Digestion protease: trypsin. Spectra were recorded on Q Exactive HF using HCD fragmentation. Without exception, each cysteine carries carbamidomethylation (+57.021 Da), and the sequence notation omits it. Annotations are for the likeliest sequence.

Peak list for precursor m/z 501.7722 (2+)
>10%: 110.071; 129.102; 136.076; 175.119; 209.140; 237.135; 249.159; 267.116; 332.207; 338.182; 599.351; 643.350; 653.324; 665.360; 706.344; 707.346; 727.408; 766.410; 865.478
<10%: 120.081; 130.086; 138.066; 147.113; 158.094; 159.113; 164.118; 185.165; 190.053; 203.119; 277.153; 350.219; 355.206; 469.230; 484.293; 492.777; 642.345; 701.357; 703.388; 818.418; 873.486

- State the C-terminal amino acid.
  R = arginine.

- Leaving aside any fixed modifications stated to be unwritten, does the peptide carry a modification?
  Modifications to report: none.

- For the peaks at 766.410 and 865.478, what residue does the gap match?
  The distance between the peaks is 99.068, which fits the residue mass of valine (V), 99.068.

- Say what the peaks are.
  y1 +R = 175.119, y2 +Y = 338.182, y5 +SLD = 653.324, y6 +L = 766.410, y7 +V = 865.478, b2 +HV = 237.135, b3 +L = 350.219, b6 +SLD = 665.360, y1-NH3 = 158.094, b3-H2O = 332.207, a2 = 209.140, imm. H = 110.071, imm. Y = 136.076

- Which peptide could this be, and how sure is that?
  HVLSLDYR
Certainty: near certain

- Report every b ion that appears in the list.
  b2, b3 and b6.